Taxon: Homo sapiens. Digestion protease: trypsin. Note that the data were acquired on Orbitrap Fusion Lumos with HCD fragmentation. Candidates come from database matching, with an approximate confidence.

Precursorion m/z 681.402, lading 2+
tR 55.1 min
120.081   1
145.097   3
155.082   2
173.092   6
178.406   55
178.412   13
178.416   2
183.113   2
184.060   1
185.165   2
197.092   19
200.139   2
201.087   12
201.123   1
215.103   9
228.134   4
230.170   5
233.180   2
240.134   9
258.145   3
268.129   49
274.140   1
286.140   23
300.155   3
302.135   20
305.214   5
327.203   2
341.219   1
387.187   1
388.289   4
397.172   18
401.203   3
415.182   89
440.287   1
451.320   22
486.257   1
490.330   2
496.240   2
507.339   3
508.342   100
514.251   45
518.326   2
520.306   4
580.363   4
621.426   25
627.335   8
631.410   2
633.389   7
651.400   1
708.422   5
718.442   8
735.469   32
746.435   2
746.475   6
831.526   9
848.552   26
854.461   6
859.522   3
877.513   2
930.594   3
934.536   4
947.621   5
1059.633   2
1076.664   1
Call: [Acetyl]-ATAEVLNIGK[TMTpro]
How sure: high, 99%
Elemental formula: C54[13C]7H105N13[15N]2O19; Explained intensity: 80%; Cleavages seen: 8 of 9; Protein match: Bifunctional phosphoribosylaminoimidazole carboxylase/phosphoribosylaminoimidazole succinocarboxamide synthetase (PAICS, P22234); Protein's organism: Homo sapiens; Measured neutral mass: 1360.789 Da
Fragment matches:
145.097: TA-CO internal
155.082: TA-H2O internal
173.092: TA internal
197.092: b2-H2O
200.139: LN-CO internal
201.087: AE internal
215.103: b2
228.134: LN internal
258.145: a3
268.129: b3-H2O
286.140: b3
300.155: AEV internal
302.135: TAE internal
305.214: intact tag
327.203: VLN internal
341.219: LNI internal
387.187: a4
397.172: b4-H2O
401.203: TAEV internal
415.182: b4
440.287: VLNI internal
451.320: y1
486.257: a5
490.330: y2-H2O
496.240: b5-H2O
508.342: y2
514.251: b5
621.426: y3
627.335: b6
718.442: y4-NH3
735.469: y4
831.526: y5-NH3
848.552: y5
854.461: b8
930.594: y6-NH3
947.621: y6
1059.633: y7-NH3
1076.664: y7
Probable co-eluting peptide: [TMTpro]-NTLIMGLGTQGAEK[TMTpro]/3 at m/z 681.06, with b2 520.306, y2 580.363, b3 633.389, y3 651.400, y4 708.422, b4 746.475, b5 877.513, b6 934.536